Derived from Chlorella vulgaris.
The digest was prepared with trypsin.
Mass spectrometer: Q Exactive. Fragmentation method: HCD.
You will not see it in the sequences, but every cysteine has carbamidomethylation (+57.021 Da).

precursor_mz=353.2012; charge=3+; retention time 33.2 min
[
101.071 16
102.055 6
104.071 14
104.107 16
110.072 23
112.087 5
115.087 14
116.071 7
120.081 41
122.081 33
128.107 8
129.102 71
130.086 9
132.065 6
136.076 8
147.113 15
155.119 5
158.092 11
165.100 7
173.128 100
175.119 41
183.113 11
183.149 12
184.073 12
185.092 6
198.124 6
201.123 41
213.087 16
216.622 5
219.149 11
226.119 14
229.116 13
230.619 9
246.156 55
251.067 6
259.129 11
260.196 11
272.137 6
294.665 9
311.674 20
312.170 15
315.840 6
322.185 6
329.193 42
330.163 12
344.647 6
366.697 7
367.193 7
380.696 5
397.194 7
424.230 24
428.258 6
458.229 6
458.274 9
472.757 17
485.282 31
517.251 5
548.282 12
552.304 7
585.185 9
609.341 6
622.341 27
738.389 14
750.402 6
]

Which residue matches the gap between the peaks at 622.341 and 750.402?
Delta = 128.061; match: glutamine (Q) (residue mass 128.059).

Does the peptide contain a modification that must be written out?
None to report.

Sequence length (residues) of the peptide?
Length: 10 residues.

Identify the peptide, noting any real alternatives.
1. LPPQHGVPGR (prob. 99%)

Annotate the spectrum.
175.12: y1, 329.19: y3, 165.10: y3²⁺, 428.26: y4, 485.28: y5, 622.34: y6, 311.67: y6²⁺, 750.40: y7, 424.23: y8²⁺, 472.76: y9²⁺, 158.09: y1-NH3, 312.17: y3-NH3, 367.19: y7-NH3²⁺, 183.15: a2, 517.25: int. PPQHG, 101.07: imm Q, 110.07: imm H, 112.09: imm R-NH3